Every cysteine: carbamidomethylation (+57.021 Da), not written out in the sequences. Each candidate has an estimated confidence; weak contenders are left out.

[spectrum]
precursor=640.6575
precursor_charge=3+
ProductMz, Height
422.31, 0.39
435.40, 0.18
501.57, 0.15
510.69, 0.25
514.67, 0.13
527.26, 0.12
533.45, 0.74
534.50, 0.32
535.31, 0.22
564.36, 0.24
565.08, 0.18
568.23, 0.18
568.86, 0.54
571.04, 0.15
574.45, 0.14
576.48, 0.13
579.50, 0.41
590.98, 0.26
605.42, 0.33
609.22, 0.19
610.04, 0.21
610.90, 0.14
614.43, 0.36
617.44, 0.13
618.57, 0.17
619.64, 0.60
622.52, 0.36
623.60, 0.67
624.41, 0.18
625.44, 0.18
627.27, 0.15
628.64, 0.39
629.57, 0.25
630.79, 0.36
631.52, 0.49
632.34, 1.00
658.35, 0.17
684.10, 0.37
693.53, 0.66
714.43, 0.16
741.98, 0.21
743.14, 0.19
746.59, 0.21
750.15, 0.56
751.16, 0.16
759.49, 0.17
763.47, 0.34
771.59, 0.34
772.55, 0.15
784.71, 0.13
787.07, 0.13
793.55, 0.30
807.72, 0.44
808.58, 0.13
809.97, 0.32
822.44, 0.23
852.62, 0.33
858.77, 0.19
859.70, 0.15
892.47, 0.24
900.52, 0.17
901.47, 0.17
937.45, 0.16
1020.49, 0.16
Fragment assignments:
y4	422.31
y7 +DLI	763.47
y8 +E	892.47
y9 +Q	1020.49
b4	527.26
b5 +M	658.35
b6 +L	771.59
b7 +E	900.52
b9²⁺ +QE	579.50
b11²⁺ +DL	693.53
b12²⁺ +I	750.15
b13²⁺ +S	793.55
b6 M+1	772.55
Sequence: LREQMLEQEDLISMGK
Reliability: 99%
Also possible: none
Molecular formula: C80H138N22O28S2; Theoretical neutral mass: 1918.9492 Da; Error: +0.7 ppm; Intensity explained: 23%; Cleavages seen: 9 of 15; Measured neutral mass: 1918.951 Da

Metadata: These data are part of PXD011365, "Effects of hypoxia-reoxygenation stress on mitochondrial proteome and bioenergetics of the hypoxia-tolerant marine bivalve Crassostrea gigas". The sample material stems from Magallana gigas. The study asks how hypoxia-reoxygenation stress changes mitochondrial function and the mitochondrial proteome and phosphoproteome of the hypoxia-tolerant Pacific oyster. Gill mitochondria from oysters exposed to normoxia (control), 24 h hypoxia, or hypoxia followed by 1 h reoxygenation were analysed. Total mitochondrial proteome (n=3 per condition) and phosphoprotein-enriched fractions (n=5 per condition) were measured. The sample: material: gill mitochondria; extract: phosphoprotein-enriched mitochondrial proteins. Proteolytic enzyme: trypsin. The fragment scans are low resolution (about ±0.5 m/z).